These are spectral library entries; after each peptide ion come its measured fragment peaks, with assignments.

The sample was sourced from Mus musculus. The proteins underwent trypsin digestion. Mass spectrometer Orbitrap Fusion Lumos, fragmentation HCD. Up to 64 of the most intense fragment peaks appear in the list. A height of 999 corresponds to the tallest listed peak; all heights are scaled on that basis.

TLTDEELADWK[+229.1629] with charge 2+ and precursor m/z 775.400
143.12 18
171.08 21
178.20 83
187.14 524 a2
189.09 34 int TD-CO
197.13 24 b2-H2O
199.07 28 int TD-H2O
213.09 23
215.14 222 b2
217.08 148 int TD
230.17 222 cleaved tag
231.10 26 int EE-CO
241.08 39 int EE-H2O
243.13 18 int EL
245.08 83 int DE
259.09 85 int EE
271.17 21
298.18 32 b3-H2O
312.16 24
316.19 36 b3
326.17 24
328.11 49 int TDE-H2O
346.12 126 int TDE
354.17 30 int EEL-H2O
356.11 30 int DEE-H2O
372.18 23 int EEL
374.12 102 int DEE
376.28 428 y1
413.20 33 b4-H2O
429.16 31
431.21 28 b4
439.15 22
441.20 24
447.17 23
457.16 55
473.33 31
475.17 85 int TDEE
487.20 20 int DEEL
524.24 29
542.25 49 b5-H2O
545.33 19 y2-NH3
558.20 20
560.26 30 b5
562.36 999 y2
570.24 31
588.25 25
653.28 27
659.37 24 y3-H2O
671.29 48 b6-H2O
677.38 438 y3
689.30 20 b6
730.41 21 y4-H2O
748.42 611 y4
861.50 343 y5
893.53 27
972.53 51 y6-H2O
990.54 164 y6
1037.58 19
1101.58 34 y7-H2O
1108.62 20
1119.59 90 y7
1234.61 85 y8
1317.65 18 y9-H2O
1335.66 80 y9
ID confidence: 99%